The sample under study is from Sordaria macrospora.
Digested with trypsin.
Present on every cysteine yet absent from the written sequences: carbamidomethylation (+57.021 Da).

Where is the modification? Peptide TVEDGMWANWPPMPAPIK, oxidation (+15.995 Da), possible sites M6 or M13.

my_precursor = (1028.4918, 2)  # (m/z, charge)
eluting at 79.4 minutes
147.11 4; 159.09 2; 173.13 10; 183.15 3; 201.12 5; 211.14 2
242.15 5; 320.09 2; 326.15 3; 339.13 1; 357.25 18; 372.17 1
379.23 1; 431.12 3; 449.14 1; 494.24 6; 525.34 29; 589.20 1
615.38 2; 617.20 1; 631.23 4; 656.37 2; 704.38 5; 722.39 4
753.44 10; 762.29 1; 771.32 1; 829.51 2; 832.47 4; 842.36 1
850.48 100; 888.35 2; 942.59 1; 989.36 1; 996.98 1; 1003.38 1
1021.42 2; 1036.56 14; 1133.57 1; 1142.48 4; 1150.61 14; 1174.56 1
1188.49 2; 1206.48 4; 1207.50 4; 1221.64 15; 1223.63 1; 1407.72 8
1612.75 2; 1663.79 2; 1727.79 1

The modification is located at M6, i.e. TVEDGM[+15.9949]WANWPPMPAPIK. The ion evidence from y8 at 850.48, y10 at 1150.61 and y11 at 1221.64 matches a modified M6 and not a modification on M13.

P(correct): 99%
Marked peaks:
147.11  y1
159.09  immonium W
173.13  a2
183.15  internal-PI-CO
201.12  b2
211.14  internal-PI
320.09  internal-DGM[+15.9949]
326.15  internal-PPM
357.25  y3
372.17  internal-WAN
379.23  internal-PAPI
449.14  internal-EDGM[+15.9949]
494.24  internal-PPMPA
525.34  y5
631.23  b6-H2O
753.44  y7
850.48  y8
888.35  b8-H2O
1003.38  b9-NH3
1036.56  y9
1150.61  y10
1206.48  b10
1221.64  y11
1407.72  y12